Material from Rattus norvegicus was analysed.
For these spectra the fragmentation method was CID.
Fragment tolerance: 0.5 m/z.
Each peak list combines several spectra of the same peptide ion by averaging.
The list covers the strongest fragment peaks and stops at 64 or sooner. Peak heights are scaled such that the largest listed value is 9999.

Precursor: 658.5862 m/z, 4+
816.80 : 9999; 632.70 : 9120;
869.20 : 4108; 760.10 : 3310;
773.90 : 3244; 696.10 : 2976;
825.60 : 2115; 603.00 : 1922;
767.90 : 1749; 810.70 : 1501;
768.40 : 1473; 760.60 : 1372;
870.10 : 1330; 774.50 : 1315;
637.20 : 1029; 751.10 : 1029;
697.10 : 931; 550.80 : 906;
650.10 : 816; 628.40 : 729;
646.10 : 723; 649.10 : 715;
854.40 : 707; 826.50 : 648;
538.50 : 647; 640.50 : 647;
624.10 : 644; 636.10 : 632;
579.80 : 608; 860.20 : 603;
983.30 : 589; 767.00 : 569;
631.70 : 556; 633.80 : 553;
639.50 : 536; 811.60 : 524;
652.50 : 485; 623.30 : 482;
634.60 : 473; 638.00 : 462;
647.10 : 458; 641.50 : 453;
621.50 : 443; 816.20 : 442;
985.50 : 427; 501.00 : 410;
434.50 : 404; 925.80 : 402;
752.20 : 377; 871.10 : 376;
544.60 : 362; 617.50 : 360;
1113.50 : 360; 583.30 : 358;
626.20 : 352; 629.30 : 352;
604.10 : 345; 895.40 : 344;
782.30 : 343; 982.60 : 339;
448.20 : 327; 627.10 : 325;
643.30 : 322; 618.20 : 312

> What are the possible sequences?
ALKPPC(+57.02)DLSMQSVEVTGTTEGVRR
Confidence: almost certain, 99%
Other possibilities: none close

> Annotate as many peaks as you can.
y15+++ 550.80
y11++ 603.00
y12++ 652.50
y13++ 696.10
y14-H2O++ 751.10
y14++ 760.10
y21+++ 773.90
b7+ 782.30
y22+++ 816.80
y15++ 825.60
y16++ 869.20
b8+ 895.40
b9+ 982.60
b10+ 1113.50

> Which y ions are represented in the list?
y11, y12, y13, y14, y15, y16, y21 and y22.